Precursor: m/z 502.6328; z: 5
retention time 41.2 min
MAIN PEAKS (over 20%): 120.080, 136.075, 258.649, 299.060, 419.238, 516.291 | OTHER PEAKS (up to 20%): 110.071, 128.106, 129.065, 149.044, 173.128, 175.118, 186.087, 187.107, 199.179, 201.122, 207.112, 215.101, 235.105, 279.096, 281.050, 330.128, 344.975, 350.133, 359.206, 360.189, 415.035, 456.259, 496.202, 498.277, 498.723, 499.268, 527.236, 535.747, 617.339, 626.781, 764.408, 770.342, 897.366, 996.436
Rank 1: VTYHPDGPEGQAYDVDFTPPFR at M+1
Confidence: 90%
PTMs: none
Backbone bonds with an ion: 10 of 21
From protein: Lysine--tRNA ligase (KARS1, Q15046)
Position in protein: 371-392
Observed mass: 2508.128 Da (M+1 peak)
Peak identities: 516.29 [y4]; 120.08 [imm(F)]; 419.24 [y3]; 136.08 [imm(Y)]; 258.65 [y4^2+]; 175.12 [y1]; 187.11 [internal DV-CO]; 770.34 [b7]; 279.10 [internal YD]; 996.44 [b9]; 186.09 [internal GQ]; 215.10 [internal DV]; 350.13 [internal AYD]; 617.34 [y5]; 235.11 [internal AY]; 207.11 [internal AY-CO]; 330.13 [internal DVD]; 173.13 [a2]; 110.07 [imm(H)]; 498.28 [y4-H2O]; 201.12 [b2]; 498.72 [b9^2+]; 626.78 [b12^2+]; 496.20 [internal PDGPE]; 764.41 [y6]; 527.24 [b10^2+]; 499.27 [y4-NH3]

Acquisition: The sample originates from Homo sapiens. Proteins were digested with trypsin. Fragment ions were generated by HCD.